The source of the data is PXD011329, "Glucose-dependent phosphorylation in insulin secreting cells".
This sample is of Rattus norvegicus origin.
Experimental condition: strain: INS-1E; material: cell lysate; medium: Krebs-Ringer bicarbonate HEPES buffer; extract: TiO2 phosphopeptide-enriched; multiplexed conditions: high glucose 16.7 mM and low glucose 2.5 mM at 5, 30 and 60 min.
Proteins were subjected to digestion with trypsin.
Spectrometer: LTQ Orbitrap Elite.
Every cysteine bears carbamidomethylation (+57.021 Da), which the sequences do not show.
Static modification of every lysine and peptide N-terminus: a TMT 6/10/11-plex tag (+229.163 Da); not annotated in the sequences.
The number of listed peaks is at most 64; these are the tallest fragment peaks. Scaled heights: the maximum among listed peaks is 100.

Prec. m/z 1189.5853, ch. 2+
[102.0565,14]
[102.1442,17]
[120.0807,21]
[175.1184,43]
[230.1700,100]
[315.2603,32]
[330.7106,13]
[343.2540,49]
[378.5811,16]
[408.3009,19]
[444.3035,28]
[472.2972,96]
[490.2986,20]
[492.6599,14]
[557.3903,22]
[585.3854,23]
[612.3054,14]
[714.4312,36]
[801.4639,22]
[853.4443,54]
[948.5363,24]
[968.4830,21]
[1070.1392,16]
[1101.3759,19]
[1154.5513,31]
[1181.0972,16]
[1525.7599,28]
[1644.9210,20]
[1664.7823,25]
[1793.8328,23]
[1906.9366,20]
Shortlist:
#1 IEIESFFEGEDFSETLTR, 99%
Modified residues: only the fixed ones
Monoisotopic mass: 2377.1528 Da
Precursor mass error: +1.4 ppm
Explained intensity: 81%
Cleavages seen: 11 of 17
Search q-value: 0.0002
Source protein: Endoplasmic reticulum chaperone BiP (Hspa5, P06761)
Measured neutral mass: 2377.156 Da
Stretches of unproven order: F7-E8, G9-E10, F12-E14, T15-T17
Annotation:
imm(E): 102.0565
imm(F): 120.0807
y1: 175.1184
whole tag: 230.1700
a1: 315.2603
b1: 343.2540
a2: 444.3035
b2: 472.2972
y4: 490.2986
a3: 557.3903
b3: 585.3854
b4: 714.4312
b5: 801.4639
y7: 853.4443
b6: 948.5363
y8: 968.4830
y10: 1154.5513
precursor-NH3 2+: 1181.0972
b11: 1525.7599
y14: 1664.7823
y15: 1793.8328